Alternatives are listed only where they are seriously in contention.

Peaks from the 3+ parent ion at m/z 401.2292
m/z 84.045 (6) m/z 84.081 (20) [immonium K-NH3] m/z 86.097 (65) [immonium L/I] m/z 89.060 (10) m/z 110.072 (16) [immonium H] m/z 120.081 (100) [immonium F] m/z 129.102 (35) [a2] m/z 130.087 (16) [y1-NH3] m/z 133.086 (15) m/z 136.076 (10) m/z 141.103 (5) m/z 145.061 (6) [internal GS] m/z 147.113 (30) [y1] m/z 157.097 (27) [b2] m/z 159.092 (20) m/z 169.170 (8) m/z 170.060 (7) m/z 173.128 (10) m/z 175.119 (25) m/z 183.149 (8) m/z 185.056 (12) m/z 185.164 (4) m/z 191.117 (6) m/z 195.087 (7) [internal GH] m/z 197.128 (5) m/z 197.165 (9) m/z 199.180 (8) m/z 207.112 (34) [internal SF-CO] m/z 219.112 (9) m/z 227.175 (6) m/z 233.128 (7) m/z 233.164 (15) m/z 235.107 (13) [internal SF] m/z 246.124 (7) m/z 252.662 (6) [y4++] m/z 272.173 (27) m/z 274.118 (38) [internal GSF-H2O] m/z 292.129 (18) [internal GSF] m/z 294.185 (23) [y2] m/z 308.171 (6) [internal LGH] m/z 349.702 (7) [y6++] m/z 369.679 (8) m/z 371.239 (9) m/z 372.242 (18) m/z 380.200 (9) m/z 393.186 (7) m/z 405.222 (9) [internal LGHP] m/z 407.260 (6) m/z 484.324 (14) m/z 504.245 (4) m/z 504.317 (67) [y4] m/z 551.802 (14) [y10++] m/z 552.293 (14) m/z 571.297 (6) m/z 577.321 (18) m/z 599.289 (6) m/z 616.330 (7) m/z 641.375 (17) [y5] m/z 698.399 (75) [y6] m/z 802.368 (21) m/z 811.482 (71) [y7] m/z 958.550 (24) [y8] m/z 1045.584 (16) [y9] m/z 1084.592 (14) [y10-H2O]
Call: VGSFLGHPIFK
Reliability: very high
PTMs: none
Chemical formula: C59H88N14O13
Calculated mass: 1200.6655 Da
Error: +0.2 ppm
Matched intensity: 67%
Bond coverage: 9 of 10
Measured neutral mass: 1200.666 Da
Residues the ladder does not order: P8-I9

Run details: Species sampled: Arabidopsis thaliana. Conditions of this sample: strain: Col-0; material: root; treatment: biotin 150 µM, 1 h; extract: streptavidin pull-down of biotinylated proteins. Protease: trypsin. Instrument of acquisition: Q Exactive HF. Fragments with a clear isotope pattern were recalculated as singly charged ions.